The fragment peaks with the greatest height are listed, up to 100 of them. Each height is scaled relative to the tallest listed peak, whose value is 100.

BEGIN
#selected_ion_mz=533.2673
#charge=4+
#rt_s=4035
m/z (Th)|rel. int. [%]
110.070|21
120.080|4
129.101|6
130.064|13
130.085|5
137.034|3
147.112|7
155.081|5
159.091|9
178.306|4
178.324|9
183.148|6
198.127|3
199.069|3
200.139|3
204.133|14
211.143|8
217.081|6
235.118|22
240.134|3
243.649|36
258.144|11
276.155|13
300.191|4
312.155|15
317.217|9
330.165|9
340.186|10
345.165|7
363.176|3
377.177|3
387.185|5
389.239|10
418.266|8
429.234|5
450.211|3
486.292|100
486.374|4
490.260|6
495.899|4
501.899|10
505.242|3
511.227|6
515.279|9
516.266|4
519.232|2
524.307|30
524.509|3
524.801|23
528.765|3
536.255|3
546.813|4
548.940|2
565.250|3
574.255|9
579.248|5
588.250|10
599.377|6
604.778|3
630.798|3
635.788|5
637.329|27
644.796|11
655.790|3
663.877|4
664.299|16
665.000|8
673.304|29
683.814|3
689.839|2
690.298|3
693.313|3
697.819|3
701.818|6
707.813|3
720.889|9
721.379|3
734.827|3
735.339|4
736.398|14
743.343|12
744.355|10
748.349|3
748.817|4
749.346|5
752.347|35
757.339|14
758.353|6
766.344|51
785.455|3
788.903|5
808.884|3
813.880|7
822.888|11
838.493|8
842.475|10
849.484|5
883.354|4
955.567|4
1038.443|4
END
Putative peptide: HPQSSH[Oxidation]NSFHLGWLPLEK
Probability: 0.75
Measured neutral mass: 2129.040 Da
Peak labels: 147.112 = y1, 276.155 = y2, 389.239 = y3, 486.292 = y4, 243.649 = y4++, 599.377 = y5, 300.191 = y5++, 785.455 = y6, 842.475 = y7, 955.567 = y8, 546.813 = y9++, 720.889 = y12++, 665.000 = y17+++, 235.118 = b2, 363.176 = b3, 450.211 = b4, 690.298 = b6, 1038.443 = b9, 588.250 = b10++, 644.796 = b11++, 673.304 = b12++, 766.344 = b13++, 511.227 = b13+++, 822.888 = b14++, 129.101 = y1-H2O, 130.085 = y1-NH3, 258.144 = y2-H2O, 788.903 = y13-NH3++, 345.165 = b3-H2O, 519.232 = b5-H2O, 579.248 = b10-H2O++, 635.788 = b11-H2O++, 664.299 = b12-H2O++, 757.339 = b13-H2O++, 813.880 = b14-H2O++, 528.765 = parent-H2O++++, 183.148 = LP-CO internal, 211.143 = LP internal, 340.186 = PLE internal, 110.070 = imm. H, 120.080 = imm. F, 159.091 = imm. W

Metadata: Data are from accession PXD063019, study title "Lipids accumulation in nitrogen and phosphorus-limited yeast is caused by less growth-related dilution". The study covers Yarrowia lipolytica and Rhodotorula toruloides. Experimental condition: strain: IFO0880; material: cells; method: label-free data-dependent acquisition, Orbitrap Fusion Lumos. The digestion used trypsin. Fragmented using HCD.